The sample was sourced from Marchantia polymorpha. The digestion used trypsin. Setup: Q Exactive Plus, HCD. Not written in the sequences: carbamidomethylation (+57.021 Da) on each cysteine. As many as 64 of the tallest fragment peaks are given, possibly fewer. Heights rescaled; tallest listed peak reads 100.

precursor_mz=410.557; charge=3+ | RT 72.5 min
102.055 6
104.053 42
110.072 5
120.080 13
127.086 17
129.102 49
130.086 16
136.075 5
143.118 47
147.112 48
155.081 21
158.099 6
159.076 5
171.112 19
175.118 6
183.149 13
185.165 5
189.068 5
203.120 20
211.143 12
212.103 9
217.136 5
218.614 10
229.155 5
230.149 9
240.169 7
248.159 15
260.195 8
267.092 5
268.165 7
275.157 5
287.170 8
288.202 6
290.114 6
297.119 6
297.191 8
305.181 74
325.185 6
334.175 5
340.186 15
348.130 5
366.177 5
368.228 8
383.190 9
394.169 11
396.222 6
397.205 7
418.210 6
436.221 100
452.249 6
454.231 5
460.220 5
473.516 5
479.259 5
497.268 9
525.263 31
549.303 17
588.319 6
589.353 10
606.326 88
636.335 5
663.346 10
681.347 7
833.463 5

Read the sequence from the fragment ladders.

Charge 3+ and m/z 410.557 put the neutral mass of the precursor at 1228.649 Da.

y ions in order from the C-terminus, measured from water plus a proton (19.018):
y1 147.112: +128.094 = K
y2 248.159: +101.047 = T
y3 305.181: +57.022 = G
y4 436.221: +131.040 = M
y5 549.303: +113.082 = L/I
y6 606.326: +57.023 = G
y ion 833.463: +227.137 = a gap consistent with A + R, or L/I + N, or Q + V
Last y ion to MH+: 396.19 = a gap (residues unknown)

In the b series, reading runs from the N-terminus and begins at a proton (1.007):
b2 155.081: +154.074 = a gap consistent with G + P
b3 268.165: +113.084 = L/I
b4 397.205: +129.040 = E
b ion 525.263: +128.058 = a gap consistent with Q, or A + G
b ion 681.347: +156.084 = a gap consistent with R, or G + V

From b 525.263, y 606.326 and the neutral mass: 99.07 = V

Result: [gap 154.074]LE[gap 128.058]VGLMGTK, incomplete where a mass is shown. Each L may be isoleucine.

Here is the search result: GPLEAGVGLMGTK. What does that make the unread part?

154.074: GP, 154.074 by calculation
128.058: AG, 128.059 by calculation
The peptide's calculated mass is 1228.649 Da.

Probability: 99%
Ions assigned:
102.055 → imm(E)
104.053 → imm(M)
127.086 → a2
129.102 → y1-H2O
130.086 → y1-NH3
143.118 → internal GL-CO
147.112 → y1
155.081 → b2
159.076 → internal GT
171.112 → internal GL
183.149 → internal PL-CO
189.068 → internal MG
211.143 → internal PL
218.614 → y4²⁺
230.149 → y2-H2O
240.169 → a3
248.159 → y2
268.165 → b3
275.157 → y5²⁺
287.170 → y3-H2O
290.114 → internal MGT
305.181 → y3
340.186 → internal PLE
397.205 → b4
418.210 → y4-H2O
436.221 → y4
497.268 → a6
525.263 → b6
549.303 → y5
588.319 → y6-H2O
606.326 → y6
663.346 → b8-H2O
681.347 → b8
833.463 → y9